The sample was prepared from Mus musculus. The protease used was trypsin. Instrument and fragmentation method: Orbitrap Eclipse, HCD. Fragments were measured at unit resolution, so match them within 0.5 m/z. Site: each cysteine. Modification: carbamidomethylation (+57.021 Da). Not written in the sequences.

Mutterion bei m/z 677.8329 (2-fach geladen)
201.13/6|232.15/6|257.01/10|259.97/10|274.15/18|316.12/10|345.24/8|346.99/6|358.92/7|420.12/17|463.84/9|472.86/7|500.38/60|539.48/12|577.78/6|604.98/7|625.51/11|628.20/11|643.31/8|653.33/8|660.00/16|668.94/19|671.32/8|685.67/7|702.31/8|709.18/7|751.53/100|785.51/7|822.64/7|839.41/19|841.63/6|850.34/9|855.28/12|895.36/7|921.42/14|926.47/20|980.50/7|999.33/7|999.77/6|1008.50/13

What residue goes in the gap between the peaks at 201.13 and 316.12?
The difference is 114.99, which corresponds to aspartate (D), residue mass 115.03.

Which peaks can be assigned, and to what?
  274.15 y2 +VR
  500.38 y4 +PE
  702.31 y6 +SD
  839.41 y7 +H
  420.12 y7^2
  926.47 y8 +S
  463.84 y8^2
  577.78 y10^2 +DL
  201.13 b2 +LS
  316.12 b3 +D
  653.33 b6 +LSH
  855.28 b8 +SD
  668.94 prec-18^2

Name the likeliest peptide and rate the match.
1. LSDLSHSDPEVR, very high

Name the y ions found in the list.
y2, y4, y6, y7, y8 and y10.

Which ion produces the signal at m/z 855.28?
At m/z 855.28 the ion is b8, which denotes the first 8 residues (LSDLSHSD), charge 1+.

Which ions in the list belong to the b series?
b2, b3, b6 and b8.